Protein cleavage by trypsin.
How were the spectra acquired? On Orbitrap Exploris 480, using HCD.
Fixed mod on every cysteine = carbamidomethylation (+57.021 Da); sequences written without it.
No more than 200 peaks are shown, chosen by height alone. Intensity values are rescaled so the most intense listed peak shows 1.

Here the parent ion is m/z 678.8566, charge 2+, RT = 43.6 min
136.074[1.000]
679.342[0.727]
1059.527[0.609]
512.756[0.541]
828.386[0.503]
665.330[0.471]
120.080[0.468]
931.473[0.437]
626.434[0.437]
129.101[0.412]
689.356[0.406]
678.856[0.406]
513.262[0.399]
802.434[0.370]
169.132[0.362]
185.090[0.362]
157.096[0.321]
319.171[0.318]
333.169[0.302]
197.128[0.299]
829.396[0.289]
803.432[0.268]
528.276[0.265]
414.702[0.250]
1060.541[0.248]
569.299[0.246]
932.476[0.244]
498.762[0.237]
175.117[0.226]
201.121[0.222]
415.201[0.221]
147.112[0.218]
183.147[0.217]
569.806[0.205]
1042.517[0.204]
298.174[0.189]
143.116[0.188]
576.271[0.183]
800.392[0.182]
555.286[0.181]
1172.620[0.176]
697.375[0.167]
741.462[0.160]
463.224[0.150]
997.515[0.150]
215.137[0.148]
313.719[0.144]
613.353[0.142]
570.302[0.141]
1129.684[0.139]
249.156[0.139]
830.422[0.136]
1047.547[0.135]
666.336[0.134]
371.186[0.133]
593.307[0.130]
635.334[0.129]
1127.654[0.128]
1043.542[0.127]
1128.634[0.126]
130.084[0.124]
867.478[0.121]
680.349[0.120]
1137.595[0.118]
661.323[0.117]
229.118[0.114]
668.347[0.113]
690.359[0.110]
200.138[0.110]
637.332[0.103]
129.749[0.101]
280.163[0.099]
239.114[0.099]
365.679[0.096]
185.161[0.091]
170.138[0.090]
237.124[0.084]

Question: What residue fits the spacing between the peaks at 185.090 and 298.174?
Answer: Delta = 113.084; match: leucine or isoleucine (L/I) (residue mass 113.084).

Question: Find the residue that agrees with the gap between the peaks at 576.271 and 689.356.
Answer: The observed gap, 113.085, agrees with the residue mass of leucine or isoleucine (L/I), 113.084.

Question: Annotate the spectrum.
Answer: {"175.117": "y1 +R", "319.171": "y3 +SG", "576.271": "y5 +QE", "689.356": "y6 +L", "802.434": "y7 +I", "931.473": "y8 +E", "1059.527": "y9 +Q", "1172.620": "y10 +L", "635.334": "y11^2+ +P", "185.090": "b2 +SP", "298.174": "b3 +L", "668.347": "b6 +QEI", "1042.517": "y9-17", "280.163": "b3-18", "157.096": "a2", "678.856": "precursor^2+", "371.186": "internal LQE", "690.359": "y6 isotope", "803.432": "y7 isotope", "932.476": "y8 isotope"}

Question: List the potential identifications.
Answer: SPLQEILQESGR (prob. 99%)
Likely co-fragmented peptide: RLEEHYPVLYTGSNGLVAHECILDLRPLK, charge 5, m/z 679.36; its peaks: y1 147.112, b4 528.276, y5 626.434, b5 665.330, y9 1127.654, b9 1137.595